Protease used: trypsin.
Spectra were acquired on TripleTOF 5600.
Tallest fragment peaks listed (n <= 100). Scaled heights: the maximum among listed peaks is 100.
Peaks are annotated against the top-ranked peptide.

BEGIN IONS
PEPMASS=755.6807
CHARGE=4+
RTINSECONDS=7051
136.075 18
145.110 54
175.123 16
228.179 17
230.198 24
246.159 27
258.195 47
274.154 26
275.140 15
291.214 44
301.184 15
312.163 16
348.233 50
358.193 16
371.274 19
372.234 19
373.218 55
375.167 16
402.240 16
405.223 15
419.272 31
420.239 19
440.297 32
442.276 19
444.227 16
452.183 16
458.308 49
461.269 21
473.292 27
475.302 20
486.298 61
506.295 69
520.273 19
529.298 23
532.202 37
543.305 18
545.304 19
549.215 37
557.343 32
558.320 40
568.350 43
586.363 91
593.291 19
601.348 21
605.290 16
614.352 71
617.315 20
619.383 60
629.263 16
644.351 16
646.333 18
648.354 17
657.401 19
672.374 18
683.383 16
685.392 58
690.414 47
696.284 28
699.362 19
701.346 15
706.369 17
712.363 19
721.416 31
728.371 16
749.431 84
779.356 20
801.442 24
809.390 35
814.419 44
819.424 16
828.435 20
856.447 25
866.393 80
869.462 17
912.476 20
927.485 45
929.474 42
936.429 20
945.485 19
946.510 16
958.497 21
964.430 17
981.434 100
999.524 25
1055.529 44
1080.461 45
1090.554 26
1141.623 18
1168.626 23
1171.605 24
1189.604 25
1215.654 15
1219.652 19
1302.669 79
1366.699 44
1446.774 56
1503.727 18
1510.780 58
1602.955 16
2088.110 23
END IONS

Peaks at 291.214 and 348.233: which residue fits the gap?
Here the gap is 57.019, a match for glycine (G) with its residue mass of 57.021.

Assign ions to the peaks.
136.075: Imm-Y
145.110: tag ion
230.198: a1
258.195: b1
291.214: y1
348.233: y2
371.274: b2
402.240: y3-NH3
419.272: y3
440.297: b3-H2O
458.308: b3
568.350: b4-H2O
586.363: b4
601.348: y15³⁺
619.383: y5
690.414: y6
749.431: b5
1602.955: y13

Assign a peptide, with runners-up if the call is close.
[iTRAQ4plex]-IISQYPSTPSAQK[iTRAQ4plex]AEAQLQALSAGK[iTRAQ4plex]
Estimated confidence: highly likely

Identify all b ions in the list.
b1, b2, b3, b4 and b5.

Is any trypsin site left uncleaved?
The enzyme failed to cut after K13, giving a count of 1.

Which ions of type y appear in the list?
y1, y2, y3, y5, y6, y13 and y15.